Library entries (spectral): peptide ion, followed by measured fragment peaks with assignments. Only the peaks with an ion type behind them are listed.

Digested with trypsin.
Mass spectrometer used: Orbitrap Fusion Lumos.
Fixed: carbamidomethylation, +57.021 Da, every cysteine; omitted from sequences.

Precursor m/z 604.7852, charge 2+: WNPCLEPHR
1. peak(159.091, 0.20) imm(W)
2. peak(175.119, 0.06) y_1
3. peak(230.096, 0.04) int PC-CO
4. peak(258.089, 0.07) int PC
5. peak(284.102, 0.23) b_2-NH3
6. peak(301.129, 0.05) b_2
7. peak(371.173, 0.02) int PCL
8. peak(381.154, 0.01) b_3-NH3
9. peak(392.205, 0.02) y_3-NH3
10. peak(409.230, 0.17) y_3
11. peak(500.214, 0.03) int PCLE
12. peak(538.273, 0.07) y_4
13. peak(651.356, 0.15) y_5
14. peak(734.326, 0.01) int PCLEPH
15. peak(811.387, 0.18) y_6
16. peak(891.412, 0.02) y_7-NH3
17. peak(908.439, 1.00) y_7
18. peak(1022.477, 0.03) y_8
Posterior probability: 99%